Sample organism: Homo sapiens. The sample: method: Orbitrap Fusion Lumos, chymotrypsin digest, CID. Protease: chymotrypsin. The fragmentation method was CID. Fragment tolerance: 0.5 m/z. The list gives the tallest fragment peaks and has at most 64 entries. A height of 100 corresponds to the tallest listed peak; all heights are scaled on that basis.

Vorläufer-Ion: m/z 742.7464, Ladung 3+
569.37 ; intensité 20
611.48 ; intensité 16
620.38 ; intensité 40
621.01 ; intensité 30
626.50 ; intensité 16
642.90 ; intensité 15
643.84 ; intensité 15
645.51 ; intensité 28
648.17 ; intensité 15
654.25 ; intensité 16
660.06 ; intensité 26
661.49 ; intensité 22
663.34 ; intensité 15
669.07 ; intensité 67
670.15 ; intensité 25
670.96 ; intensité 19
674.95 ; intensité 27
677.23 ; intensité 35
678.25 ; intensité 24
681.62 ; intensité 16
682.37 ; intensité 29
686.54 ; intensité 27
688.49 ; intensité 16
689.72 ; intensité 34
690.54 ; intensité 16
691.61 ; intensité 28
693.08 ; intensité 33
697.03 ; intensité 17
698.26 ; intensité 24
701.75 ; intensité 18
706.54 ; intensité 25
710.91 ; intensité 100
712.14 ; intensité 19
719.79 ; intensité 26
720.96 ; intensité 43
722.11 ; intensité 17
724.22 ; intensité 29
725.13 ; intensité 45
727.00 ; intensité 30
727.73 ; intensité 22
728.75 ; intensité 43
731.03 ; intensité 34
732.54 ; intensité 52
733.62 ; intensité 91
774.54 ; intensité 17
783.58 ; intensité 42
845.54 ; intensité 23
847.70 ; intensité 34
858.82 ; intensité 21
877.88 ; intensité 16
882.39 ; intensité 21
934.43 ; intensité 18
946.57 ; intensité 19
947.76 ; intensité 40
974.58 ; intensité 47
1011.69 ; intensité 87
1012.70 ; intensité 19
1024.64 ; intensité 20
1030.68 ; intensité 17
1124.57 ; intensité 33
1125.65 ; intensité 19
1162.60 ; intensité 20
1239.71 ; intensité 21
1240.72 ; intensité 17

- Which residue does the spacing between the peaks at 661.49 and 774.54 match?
  The difference is 113.05, which corresponds to leucine or isoleucine (L/I), residue mass 113.08.

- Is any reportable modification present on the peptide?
  No, none.

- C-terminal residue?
  Residue: tryptophan (W).

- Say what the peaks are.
  661.49 -> y5; 774.54 -> y6 +I; 845.54 -> y7 +A; 974.58 -> y8 +E; 1124.57 -> b10; 691.61 -> b12++ +KE; 727.00 -> b13++ +A; 783.58 -> b14++ +I; 847.70 -> b15++ +K; 947.76 -> b17++ +SL; 1011.69 -> b18++ or b9; 1125.65 -> b10 13C

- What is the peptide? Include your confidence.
  - SPSIRNVQELKEAIKSLQW | very strong, 99%

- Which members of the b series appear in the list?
  b10, b12, b13, b14, b15 and b17.

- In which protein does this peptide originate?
  Collagen alpha-1(VI) chain (COL6A1, P12109), residues 678 to 696.

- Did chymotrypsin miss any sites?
  The peptide has 2, after L10 and L17.

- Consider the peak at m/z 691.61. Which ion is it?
  The peak at m/z 691.61 is assigned to b12++, which represents the first 12 residues (SPSIRNVQELKE), charge 2+.